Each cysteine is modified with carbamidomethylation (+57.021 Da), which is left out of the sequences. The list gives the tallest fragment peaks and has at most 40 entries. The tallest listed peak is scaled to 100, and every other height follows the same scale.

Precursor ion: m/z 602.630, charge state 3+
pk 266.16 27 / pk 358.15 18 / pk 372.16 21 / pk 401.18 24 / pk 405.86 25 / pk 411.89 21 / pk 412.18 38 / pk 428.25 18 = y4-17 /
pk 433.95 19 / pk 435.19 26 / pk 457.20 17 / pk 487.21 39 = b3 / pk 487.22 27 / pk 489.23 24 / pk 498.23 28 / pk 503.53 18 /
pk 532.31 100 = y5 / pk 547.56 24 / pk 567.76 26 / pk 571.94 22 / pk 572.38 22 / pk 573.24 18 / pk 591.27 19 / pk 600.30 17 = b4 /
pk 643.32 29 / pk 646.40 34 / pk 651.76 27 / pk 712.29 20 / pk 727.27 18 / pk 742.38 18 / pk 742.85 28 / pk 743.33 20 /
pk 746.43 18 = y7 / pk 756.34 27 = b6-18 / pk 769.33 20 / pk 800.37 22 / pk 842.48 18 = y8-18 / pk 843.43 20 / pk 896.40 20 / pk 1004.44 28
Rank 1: YWHLSSDGNTLSQGIK (good)
Chemical formula: C80H120N22O26 | Calculated monoisotopic mass: 1804.8744 Da | Bonds covered: 4 of 15 | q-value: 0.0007 | Neutral mass: 1804.868 Da | Residues the ladder does not order: Y1-H3, S5-N9, T10-L11, S12-K16

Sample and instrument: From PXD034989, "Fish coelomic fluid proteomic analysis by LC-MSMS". The peptides result from digestion with trypsin. These spectra were measured on timsTOF Pro.